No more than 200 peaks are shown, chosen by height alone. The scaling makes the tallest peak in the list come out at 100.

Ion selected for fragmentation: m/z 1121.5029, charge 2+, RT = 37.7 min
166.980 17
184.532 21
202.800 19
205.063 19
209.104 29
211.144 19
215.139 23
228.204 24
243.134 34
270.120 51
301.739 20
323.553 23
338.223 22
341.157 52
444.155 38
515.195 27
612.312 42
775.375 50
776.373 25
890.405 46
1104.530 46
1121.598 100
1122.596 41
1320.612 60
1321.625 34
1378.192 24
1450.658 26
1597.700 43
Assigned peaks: 270.12 = y2, 341.16 = y3, 612.31 = y6, 775.38 = y7, 890.41 = y8, 1104.53 = y10, 1320.61 = y12, 243.13 = b2, 215.14 = a2, 205.06 = GM(ox) internal, 209.10 = AH internal, 776.37 = y7 M+1, 1321.63 = y12 M+1
Best hit: IEGAGM(ox)AFESETIDYGTIAHN - 90%
Modifications: oxidation on M6 | Precursor mass error: +0.7 ppm | Matched intensity: 52% | Bond coverage: 8 of 20 | Protein's organism: Flavobacterium johnsoniae | Observed mass: 2240.991 Da | Cleavage: one end was not made by the enzyme | Residues whose order the peaks leave open: I1-E2, G3-E9, S10-E11, T12-I13, G16-I18, H20-N21

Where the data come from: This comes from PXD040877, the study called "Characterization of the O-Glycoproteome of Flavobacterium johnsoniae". Material from Flavobacterium johnsoniae UW101 was analysed. Conditions of this sample: strain: UW101; extract: SDS-PAGE gel bands, trypsin digest. The proteins had been digested by trypsin. Acquired on Orbitrap Fusion Lumos.